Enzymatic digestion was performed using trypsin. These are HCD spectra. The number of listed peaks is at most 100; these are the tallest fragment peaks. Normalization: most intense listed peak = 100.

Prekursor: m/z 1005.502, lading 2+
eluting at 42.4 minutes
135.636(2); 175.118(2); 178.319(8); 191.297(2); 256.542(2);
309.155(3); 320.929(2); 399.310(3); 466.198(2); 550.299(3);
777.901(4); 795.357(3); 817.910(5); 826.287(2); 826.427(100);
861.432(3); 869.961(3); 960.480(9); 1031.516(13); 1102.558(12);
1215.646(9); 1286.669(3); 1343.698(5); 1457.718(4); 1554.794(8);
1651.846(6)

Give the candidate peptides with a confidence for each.
EAASPPNGALAAGSGGSGLAQAR (very high, 99%)

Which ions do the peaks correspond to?
175.118 is y1; 309.155 is int PPN; 550.299 is int PPNGAL; 777.901 is y18²⁺; 795.357 is b9; 817.910 is y19-NH3²⁺; 826.427 is y19²⁺; 861.432 is y20-NH3²⁺; 960.480 is y11; 1031.516 is y12; 1102.558 is y13; 1215.646 is y14; 1286.669 is y15; 1343.698 is y16; 1554.794 is y18; 1651.846 is y19

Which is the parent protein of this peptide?
non-specific serine/threonine protein kinase (FGENESH: predicted gene_2.335, A0A0K3C9W8, Rhodotorula toruloides), residues 115 to 137; number of other genes with the same peptide: 2.